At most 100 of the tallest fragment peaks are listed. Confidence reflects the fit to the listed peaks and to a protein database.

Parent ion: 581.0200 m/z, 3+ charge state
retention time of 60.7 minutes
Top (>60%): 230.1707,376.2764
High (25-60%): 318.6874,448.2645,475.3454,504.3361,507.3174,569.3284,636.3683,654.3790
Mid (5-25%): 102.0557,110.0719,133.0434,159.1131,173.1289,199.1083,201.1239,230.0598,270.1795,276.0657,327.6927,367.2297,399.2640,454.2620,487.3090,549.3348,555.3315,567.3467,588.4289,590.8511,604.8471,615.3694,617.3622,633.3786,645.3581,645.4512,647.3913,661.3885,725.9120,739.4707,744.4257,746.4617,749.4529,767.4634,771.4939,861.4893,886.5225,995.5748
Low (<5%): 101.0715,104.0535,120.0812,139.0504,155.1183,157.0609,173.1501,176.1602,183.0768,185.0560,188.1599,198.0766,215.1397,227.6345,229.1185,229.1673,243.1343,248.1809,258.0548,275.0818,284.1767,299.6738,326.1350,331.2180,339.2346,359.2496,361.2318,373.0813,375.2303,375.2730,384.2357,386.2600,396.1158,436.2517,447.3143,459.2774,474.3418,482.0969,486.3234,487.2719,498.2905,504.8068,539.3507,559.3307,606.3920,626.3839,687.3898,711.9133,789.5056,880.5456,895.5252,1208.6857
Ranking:
#1 [TMT6plex]-HSLSLLDLEQK[TMT6plex], very likely, 90%
Modifications: a TMT 6/10/11-plex tag on the N-terminus and a TMT 6/10/11-plex tag on K11
Formula: C72[13C]8H135N17[15N]2O23
Bonds covered: 10 of 10
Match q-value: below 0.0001
From protein: Peroxisomal biogenesis factor 3 (Pex3, Q9QXY9)
Protein positions: 198-208
Residues whose order the peaks leave open: none
Interpreted peaks: 101.0715 = immonium Q, 102.0557 = immonium E, 110.0719 = immonium H, 173.1289 = internal-SL-28, 201.1239 = internal-SL, 215.1397 = internal-LE-28, 227.6345 = b2^2+, 229.1185 = internal-LD, 230.1707 = cleaved tag, 243.1343 = internal-LE, 284.1767 = b3^2+, 318.6874 = b4-18^2+, 327.6927 = b4^2+, 339.2346 = a1, 359.2496 = y1-17, 367.2297 = b1, 375.2303 = b5-18^2+, 376.2764 = y1, 384.2357 = b5^2+, 436.2517 = b2-18, 454.2620 = b2, 486.3234 = y2-18, 487.3090 = y2-17, 498.2905 = b7^2+, 504.3361 = y2, 539.3507 = a3, 549.3348 = b3-18, 567.3467 = b3, 615.3694 = y3-18, 626.3839 = a4, 633.3786 = y3, 636.3683 = b4-18, 654.3790 = b4, 739.4707 = a5, 746.4617 = y4, 749.4529 = b5-18, 767.4634 = b5, 861.4893 = y5, 880.5456 = b6, 995.5748 = b7

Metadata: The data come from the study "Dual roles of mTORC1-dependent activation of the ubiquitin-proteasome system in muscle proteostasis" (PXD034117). Source species: Mus musculus. Protease used: trypsin. Acquisition instrument: Q Exactive HF.